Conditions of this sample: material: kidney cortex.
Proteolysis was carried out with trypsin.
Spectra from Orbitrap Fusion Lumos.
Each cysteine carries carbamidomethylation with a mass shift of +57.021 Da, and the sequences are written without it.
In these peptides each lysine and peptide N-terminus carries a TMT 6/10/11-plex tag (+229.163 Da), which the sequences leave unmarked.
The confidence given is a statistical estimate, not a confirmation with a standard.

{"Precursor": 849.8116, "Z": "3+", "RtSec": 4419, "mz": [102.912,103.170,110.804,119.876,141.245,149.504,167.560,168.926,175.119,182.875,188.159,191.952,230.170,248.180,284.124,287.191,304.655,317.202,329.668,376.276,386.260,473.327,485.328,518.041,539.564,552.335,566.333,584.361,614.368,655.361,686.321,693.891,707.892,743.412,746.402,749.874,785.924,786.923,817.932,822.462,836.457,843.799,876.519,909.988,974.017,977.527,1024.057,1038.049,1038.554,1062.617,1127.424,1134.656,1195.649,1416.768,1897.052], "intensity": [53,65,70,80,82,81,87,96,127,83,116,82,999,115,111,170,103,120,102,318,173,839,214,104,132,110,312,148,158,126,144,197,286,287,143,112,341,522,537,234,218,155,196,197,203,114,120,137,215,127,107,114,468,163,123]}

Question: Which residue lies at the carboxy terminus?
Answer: Lysine, K.

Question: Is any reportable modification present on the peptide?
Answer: The answer is no.

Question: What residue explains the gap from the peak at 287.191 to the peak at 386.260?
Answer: Between the peaks lies a gap of 99.069, matching valine (V), for which the residue mass is 99.068.

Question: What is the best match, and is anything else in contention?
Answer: GVVECKPGEASVFQQPK (firm)

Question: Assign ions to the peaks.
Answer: 230.170: cleaved tag; 284.124: internal PGE; 287.191: b1; 376.276: y1; 386.260: b2; 473.327: y2; 485.328: b3; 566.333: b6++; 584.361: y3-NH3; 614.368: b4; 707.892: b9++; 743.412: b10++; 746.402: internal VECK; 786.923: b11++; 836.457: b12++; 843.799: p-H2O+++; 876.519: y5; 909.988: b13++; 974.017: b14++; 1038.049: b15++; 1038.554: b15++ isotope; 1062.617: y7; 1416.768: y11